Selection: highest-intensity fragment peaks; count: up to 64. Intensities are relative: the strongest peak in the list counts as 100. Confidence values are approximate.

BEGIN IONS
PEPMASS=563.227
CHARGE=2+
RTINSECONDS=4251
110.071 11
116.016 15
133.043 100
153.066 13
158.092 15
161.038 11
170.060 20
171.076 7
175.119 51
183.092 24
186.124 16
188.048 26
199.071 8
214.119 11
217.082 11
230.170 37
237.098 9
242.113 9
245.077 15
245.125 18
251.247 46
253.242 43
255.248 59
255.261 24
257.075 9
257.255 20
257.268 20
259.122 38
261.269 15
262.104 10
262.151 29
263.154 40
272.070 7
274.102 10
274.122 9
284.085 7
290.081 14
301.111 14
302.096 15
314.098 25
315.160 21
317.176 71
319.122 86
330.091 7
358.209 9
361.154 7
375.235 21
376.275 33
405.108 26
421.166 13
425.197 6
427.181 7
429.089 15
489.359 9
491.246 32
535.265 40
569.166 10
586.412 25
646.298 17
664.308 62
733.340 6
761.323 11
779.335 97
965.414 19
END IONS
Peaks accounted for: 175.119: y1 +R, 262.151: y2 +S, 375.235: y3 +L, 535.265: y4 +C[Carbamidomethyl], 664.308: y5 +E, 779.335: y6 +D, 965.414: y7 +W, 158.092: y1-NH3, 245.125: y2-NH3, 358.209: y3-NH3, 646.298: y5-H2O, 761.323: y6-H2O, 133.043: a1, 319.122: a2, 361.154: C[Carbamidomethyl]LS internal, 405.108: DEC[Carbamidomethyl] internal
Best hit: C[Carbamidomethyl]WDEC[Carbamidomethyl]LSR, probability 99%
Modifications: carbamidomethylation on C1 and carbamidomethylation on C5
Molecular formula: C45H68N14O16S2
Intensity explained: 40%
Backbone bonds with an ion: 7 of 7
Observed mass: 1124.439 Da
Residues the ladder does not order: none

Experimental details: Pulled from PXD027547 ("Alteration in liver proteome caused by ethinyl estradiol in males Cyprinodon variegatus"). Sample: Cyprinodon variegatus. Sample conditions: run type: fraction series; material: liver; sex: male; TMT mix: 5 ethinyl estradiol 100 ng/L pools and 5 solvent control (DMSO) pools; time: 7 days exposure. Protease: trypsin. Analysis was carried out on LTQ Orbitrap Elite.